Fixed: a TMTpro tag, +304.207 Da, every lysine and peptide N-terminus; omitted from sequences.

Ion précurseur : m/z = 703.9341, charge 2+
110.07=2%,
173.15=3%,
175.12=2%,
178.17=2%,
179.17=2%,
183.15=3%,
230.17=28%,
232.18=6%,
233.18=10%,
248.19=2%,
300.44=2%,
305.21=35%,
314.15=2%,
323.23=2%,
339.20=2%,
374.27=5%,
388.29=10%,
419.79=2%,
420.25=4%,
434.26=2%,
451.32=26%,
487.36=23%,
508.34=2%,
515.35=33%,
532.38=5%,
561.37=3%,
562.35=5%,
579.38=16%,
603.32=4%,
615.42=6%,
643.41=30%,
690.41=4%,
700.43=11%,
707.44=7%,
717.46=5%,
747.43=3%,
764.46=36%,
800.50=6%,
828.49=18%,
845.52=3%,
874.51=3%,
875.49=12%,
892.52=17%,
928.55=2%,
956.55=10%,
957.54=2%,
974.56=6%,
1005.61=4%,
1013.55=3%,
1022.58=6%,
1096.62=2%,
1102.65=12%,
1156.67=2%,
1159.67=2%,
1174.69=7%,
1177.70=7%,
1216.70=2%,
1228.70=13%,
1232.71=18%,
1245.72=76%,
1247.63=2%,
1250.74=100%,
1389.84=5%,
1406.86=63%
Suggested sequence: PIQGQQK
Certainty: 99%
Mods: only the fixed ones
Precursor error: -0.1 ppm
Share of listed intensity explained: 51%
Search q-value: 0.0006
Protein match: Succinate dehydrogenase [ubiquinone] flavoprotein subunit, mitochondrial (SDHA, P31040)
Species: Homo sapiens
Neutral mass: 1405.854 Da
Order not shown by the fragments: none
Assigned peaks:
305.21  tag ion
314.15  int QGQ
374.27  a1
451.32  y1
487.36  a2
515.35  b2
561.37  y2-H2O
562.35  y2-NH3
579.38  y2
615.42  a3
643.41  b3
690.41  y3-NH3
700.43  b4
707.44  y3
747.43  y4-NH3
764.46  y4
800.50  a5
828.49  b5
875.49  y5-NH3
892.52  y5
928.55  a6
956.55  b6
1005.61  y6
1406.86  prec

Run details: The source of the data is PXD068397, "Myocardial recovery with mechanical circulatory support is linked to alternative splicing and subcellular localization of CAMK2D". Derived from Homo sapiens. The protease used was trypsin. Spectra were acquired on Q Exactive HF-X. The software merged each recognised isotope cluster into one peak at charge 1.